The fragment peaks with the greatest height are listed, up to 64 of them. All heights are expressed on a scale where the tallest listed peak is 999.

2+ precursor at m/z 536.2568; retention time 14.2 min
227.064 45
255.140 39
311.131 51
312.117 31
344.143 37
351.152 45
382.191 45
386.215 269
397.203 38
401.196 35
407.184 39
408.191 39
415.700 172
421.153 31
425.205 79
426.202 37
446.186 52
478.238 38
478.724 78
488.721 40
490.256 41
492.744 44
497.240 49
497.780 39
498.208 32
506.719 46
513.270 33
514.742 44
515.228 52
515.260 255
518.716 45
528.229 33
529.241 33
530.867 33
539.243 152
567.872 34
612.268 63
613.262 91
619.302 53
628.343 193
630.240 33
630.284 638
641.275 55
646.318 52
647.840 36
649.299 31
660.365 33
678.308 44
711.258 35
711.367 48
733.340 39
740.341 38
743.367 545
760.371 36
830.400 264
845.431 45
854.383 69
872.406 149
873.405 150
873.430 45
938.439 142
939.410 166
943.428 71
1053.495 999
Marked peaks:
- 311.131: b3-H2O
- 312.117: b3-NH3
- 386.215: y3
- 425.205: b4-NH3
- 478.724: b8^2
- 515.260: y4
- 539.243: b5-H2O
- 612.268: y5-H2O
- 613.262: y5-NH3
- 630.284: y5
- 743.367: y6
- 872.406: y7
- 873.405: y7+i
- 938.439: b8-H2O
- 939.410: b8-NH3
Top hit: QAELDENRP (prob. 99%)
Modified residues: none
Formula: C43H70N14O18
Calculated mass: 1070.4993 Da
Error: -0.2 ppm
Explained intensity: 45%
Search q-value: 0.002
Observed mass: 1070.499 Da
Peptide ends: one end was not made by the enzyme

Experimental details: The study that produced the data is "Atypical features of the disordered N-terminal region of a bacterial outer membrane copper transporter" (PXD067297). Species sampled: Caulobacter vibrioides NA1000. Proteolytic enzyme: trypsin. Measured on timsTOF Pro.